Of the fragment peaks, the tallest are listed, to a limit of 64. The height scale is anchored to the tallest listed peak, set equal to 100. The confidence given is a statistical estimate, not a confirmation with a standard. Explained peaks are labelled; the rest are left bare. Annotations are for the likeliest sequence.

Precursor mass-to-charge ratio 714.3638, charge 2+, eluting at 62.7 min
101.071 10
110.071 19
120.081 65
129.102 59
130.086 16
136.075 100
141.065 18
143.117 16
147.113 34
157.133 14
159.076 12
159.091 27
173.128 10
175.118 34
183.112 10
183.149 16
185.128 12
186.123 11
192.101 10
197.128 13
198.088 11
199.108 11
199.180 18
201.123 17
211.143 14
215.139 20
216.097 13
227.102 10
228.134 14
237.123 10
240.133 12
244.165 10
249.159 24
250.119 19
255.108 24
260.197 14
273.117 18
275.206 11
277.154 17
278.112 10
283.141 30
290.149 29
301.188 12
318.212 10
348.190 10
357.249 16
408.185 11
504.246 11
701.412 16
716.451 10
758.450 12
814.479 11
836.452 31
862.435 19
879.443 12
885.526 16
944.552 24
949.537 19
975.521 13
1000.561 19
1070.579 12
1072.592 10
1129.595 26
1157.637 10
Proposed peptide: no reliable match

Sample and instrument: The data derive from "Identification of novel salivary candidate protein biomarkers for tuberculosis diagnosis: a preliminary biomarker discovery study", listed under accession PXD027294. Sample organism: Homo sapiens. Sample conditions: material: saliva. The proteins had been digested by trypsin. Acquisition: HCD on Q Exactive.